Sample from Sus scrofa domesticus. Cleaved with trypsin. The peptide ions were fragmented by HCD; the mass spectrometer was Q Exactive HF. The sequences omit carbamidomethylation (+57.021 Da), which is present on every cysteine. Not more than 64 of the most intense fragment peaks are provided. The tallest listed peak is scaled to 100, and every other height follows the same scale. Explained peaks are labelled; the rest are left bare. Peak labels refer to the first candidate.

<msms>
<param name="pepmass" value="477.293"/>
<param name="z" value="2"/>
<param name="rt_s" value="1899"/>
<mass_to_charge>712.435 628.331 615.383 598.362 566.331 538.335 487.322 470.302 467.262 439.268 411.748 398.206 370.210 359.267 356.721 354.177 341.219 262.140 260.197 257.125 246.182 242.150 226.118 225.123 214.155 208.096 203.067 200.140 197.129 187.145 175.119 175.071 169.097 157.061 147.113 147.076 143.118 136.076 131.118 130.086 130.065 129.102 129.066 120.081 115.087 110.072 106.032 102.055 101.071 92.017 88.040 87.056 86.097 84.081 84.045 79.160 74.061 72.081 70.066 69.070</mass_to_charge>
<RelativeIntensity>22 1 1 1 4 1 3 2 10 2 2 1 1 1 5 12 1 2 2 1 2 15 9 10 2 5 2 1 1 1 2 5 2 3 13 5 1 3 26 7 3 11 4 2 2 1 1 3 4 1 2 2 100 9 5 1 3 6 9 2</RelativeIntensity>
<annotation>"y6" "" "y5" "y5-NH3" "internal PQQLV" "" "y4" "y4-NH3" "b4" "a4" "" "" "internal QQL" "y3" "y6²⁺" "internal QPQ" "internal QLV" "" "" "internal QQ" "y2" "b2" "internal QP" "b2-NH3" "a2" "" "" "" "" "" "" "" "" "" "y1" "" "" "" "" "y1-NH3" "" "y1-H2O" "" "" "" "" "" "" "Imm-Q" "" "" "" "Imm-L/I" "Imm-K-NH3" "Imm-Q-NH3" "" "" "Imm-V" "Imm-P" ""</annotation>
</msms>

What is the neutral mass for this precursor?
A neutral mass of 952.571 Da follows from (m/z − 1.00728) × 2.

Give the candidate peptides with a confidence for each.
1. IQPQQLVK (confidence 0.99)

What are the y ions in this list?
y1, y2, y3, y4, y5 and y6.

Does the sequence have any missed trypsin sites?
None.